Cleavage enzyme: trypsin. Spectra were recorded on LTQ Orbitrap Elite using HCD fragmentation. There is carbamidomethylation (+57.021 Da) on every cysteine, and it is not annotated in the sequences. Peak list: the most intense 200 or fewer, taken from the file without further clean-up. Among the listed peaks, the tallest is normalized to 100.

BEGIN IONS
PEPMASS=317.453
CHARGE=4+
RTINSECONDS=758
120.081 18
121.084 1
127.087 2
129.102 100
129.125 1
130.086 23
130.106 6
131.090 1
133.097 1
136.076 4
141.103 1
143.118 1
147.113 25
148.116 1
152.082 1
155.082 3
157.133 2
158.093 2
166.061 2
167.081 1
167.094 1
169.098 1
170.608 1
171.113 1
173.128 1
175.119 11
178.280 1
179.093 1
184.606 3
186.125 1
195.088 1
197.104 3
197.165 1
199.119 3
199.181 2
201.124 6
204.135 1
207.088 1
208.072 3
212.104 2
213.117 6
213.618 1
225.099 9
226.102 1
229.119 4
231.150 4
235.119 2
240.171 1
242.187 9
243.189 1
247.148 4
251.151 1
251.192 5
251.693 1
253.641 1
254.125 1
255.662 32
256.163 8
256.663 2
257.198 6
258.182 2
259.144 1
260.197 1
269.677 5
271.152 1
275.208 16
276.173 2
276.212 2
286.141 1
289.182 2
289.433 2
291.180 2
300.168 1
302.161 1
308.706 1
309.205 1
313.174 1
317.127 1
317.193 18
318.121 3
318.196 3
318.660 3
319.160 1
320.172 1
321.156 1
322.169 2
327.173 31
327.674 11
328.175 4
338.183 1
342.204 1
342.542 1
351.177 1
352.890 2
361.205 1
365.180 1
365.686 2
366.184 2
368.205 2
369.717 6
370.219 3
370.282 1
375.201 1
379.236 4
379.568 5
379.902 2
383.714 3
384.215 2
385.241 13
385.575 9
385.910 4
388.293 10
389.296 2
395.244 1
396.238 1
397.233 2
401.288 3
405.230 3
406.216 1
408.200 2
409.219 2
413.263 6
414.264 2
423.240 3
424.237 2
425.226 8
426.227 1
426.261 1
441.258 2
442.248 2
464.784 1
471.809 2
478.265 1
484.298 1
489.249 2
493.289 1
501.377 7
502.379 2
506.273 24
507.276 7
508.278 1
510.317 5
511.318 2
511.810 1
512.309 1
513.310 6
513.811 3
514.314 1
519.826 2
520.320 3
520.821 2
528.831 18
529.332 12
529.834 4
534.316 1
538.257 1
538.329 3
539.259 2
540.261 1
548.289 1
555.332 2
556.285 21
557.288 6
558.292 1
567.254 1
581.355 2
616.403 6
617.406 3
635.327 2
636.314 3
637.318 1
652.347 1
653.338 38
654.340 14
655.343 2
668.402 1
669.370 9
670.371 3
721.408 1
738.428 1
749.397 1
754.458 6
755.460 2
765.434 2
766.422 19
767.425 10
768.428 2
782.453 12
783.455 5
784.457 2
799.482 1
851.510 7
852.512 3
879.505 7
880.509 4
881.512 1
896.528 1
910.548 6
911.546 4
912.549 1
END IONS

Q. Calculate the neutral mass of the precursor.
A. 1265.783 Da, found by subtracting 1.00728 from the m/z and multiplying the difference by 4.

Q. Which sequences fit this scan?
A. IPNRGIDLLKK
ID confidence: 0.99
Other contenders: none in contention

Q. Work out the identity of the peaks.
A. 147.113: y1; 275.208: y2; 388.293: y3; 501.377: y4; 251.192: y4(2+); 616.403: y5; 308.706: y5(2+); 471.809: y8(2+); 528.831: y9(2+); 352.890: y9(3+); 385.241: y10(3+); 289.182: y10(4+); 766.422: b7; 383.714: b7(2+); 879.505: b8; 129.102: y1-H2O; 130.086: y1-NH3; 257.198: y2-H2O; 258.182: y2-NH3; 370.282: y3-H2O; 519.826: y9-H2O(2+); 520.320: y9-NH3(2+); 749.397: b7-NH3; 375.201: b7-NH3(2+); 738.428: a7; 851.510: a8; 286.141: GID internal; 328.175: NRG internal; 342.204: IDL internal; 368.205: PNR internal; 425.226: PNRG internal; 441.258: NRGI internal; 653.338: PNRGID internal; 130.106: y1-H2O iso1; 131.090: y1-NH3 iso1; 148.116: y1 iso1; 251.693: y4(2+) iso1; 276.212: y2 iso1; 289.433: y10(4+) iso1; 309.205: y5(2+) iso1; 384.215: b7(2+) iso1; 385.575: y10(3+) iso1; 385.910: y10(3+) iso2; 389.296: y3 iso1; 426.227: PNRG internal iso1; 502.379: y4 iso1; 520.821: y9-NH3(2+) iso1; 529.332: y9(2+) iso1; 529.834: y9(2+) iso2; 617.406: y5 iso1; 654.340: PNRGID internal iso1; 655.343: PNRGID internal iso2; 767.425: b7 iso1; 768.428: b7 iso2; 852.512: a8 iso1; 880.509: b8 iso1; 881.512: b8 iso2